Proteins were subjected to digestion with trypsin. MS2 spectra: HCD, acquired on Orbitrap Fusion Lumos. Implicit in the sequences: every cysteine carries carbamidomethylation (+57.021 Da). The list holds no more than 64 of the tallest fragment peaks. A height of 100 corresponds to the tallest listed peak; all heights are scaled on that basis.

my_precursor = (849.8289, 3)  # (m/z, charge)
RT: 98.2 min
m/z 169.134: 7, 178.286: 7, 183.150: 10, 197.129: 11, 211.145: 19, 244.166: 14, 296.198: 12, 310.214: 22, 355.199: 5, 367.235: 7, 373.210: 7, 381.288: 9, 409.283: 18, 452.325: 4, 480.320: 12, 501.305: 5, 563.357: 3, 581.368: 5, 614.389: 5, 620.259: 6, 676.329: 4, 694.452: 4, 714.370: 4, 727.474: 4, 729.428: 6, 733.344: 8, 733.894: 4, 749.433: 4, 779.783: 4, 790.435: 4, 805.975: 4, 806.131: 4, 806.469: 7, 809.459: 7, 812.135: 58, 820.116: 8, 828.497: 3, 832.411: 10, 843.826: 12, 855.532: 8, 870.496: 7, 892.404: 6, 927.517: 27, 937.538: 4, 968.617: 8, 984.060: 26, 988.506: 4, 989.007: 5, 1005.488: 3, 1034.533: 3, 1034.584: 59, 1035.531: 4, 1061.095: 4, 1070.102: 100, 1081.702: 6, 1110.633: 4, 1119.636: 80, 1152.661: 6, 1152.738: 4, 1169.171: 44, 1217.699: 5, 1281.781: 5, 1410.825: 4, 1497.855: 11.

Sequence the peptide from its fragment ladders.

Precursor: m/z 849.8289; charge: 3+; neutral mass: 2546.465 Da.

The y series is read from the C-terminus and starts from water plus a proton (19.018):
y2 244.166: +225.148 = a gap consistent with K + P
y3 373.210: +129.044 = E
y4 501.305: +128.095 = K
y5 614.389: +113.084 = L/I
y6 727.474: +113.085 = L/I
y7 855.532: +128.058 = Q
y8 968.617: +113.085 = L/I
y9 1081.702: +113.085 = L/I
y10 1152.738: +71.036 = A
y11 1281.781: +129.043 = E
y12 1410.825: +129.044 = E
y13 1497.855: +87.030 = S
Intact peptide (MH+) less the final y ion: 1049.62 = an unread stretch

In the b series, reading runs from the N-terminus and begins at a proton (1.007):
b2 211.145: +210.138 = a gap consistent with L/I + P
b3 310.214: +99.069 = V
b4 409.283: +99.069 = V
b5 480.320: +71.037 = A
b6 581.368: +101.048 = T
b7 694.452: +113.084 = L/I
b9 937.538: +243.086 = a gap consistent with D + Q, or E + N, or G + W

Across the two ladders, b 937.538 to the complement of y 1497.855: 113.09 = L/I

The steps fix [210.138]VVATL[243.086]LSEEALLQLLKE[225.148], where a mass stands for residues that they leave open. L is written for L/I.

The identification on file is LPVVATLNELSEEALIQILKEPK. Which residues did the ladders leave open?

LP weighs 210.137, for the gap of 210.138.
NE weighs 243.086, for the gap of 243.086.
PK weighs 225.148, for the gap of 225.148.
Its calculated mass is 2546.457 Da, and the precursor gives 2546.465.

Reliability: very strong, 99%
Matched peaks:
  169.13 int PV-CO
  183.15 a2
  197.13 int PV
  211.15 b2
  244.17 y2
  296.20 int PVV
  310.21 b3
  355.20 y3-H2O
  367.24 int PVVA
  373.21 y3
  381.29 a4
  409.28 b4
  452.33 a5
  480.32 b5
  501.31 y4
  563.36 b6-H2O
  581.37 b6
  614.39 y5
  694.45 b7
  727.47 y6
  749.43 y13^2
  779.78 y21^3
  805.98 y14^2
  812.14 y22^3
  843.83 prec-H2O^3
  855.53 y7
  870.50 y15^2
  927.52 y16^2
  937.54 b9
  968.62 y8
  984.06 y17^2
  1034.58 y18^2
  1061.10 y19-H2O^2
  1070.10 y19^2
  1081.70 y9
  1110.63 y20-H2O^2
  1119.64 y20^2
  1152.66 b21^2
  1152.74 y10
  1169.17 y21^2
  1217.70 y22^2
  1281.78 y11
  1410.83 y12
  1497.86 y13